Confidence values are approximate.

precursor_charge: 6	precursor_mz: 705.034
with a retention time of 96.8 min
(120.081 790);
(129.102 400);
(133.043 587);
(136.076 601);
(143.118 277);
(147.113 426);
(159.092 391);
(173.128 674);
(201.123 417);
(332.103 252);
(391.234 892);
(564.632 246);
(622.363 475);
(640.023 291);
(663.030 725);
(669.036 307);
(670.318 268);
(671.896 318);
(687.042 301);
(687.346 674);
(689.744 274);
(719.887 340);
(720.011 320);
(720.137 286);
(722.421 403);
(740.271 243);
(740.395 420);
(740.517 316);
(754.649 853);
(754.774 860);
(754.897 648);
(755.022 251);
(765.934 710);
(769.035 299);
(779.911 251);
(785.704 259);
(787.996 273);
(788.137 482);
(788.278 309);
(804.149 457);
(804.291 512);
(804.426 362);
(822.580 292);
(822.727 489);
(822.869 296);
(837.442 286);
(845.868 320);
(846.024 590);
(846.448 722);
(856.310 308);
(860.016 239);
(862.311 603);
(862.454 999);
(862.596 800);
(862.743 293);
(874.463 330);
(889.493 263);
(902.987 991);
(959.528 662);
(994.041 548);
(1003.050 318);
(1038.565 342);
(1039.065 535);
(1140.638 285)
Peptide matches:
1. ATVGLRQEDHERVLSILSAQC[+57.0215]NGC[+57.0215]STVANGDRLLLPFK | 90%
PTMs: carbamidomethylation on C21 and carbamidomethylation on C24 | Molecular formula: C179H298N56O58S2 | Matched intensity: 36% | Cleavages seen: 12 of 37 | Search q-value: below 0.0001 | Measured neutral mass: 4224.160 Da | Stretches of unproven order: A1-S15, Q20-N22, G23-C24, A28-L35, P36-F37
Fragment matches: 120.081 imm. F | 129.102 y1-H2O | 133.043 imm. C(cam) | 147.113 y1 | 332.103 internal C[+57.0215]NG | 391.234 y3 | 564.632 b15(3+) | 622.363 y11(2+) | 640.023 b17(3+) | 669.036 b18(3+) | 671.896 y12(2+) | 722.421 y13(2+) | 765.934 y14(2+) | 846.448 b15(2+) | 874.463 y16(2+) | 902.987 b16(2+) | 959.528 b17(2+) | 994.041 b18-H2O(2+) | 1003.050 b18(2+) | 1038.565 b19(2+) | 1039.065 b19(2+) M+1

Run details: Digestion of the proteins employed trypsin. Recorded with HCD fragmentation (instrument: Orbitrap Exploris 480).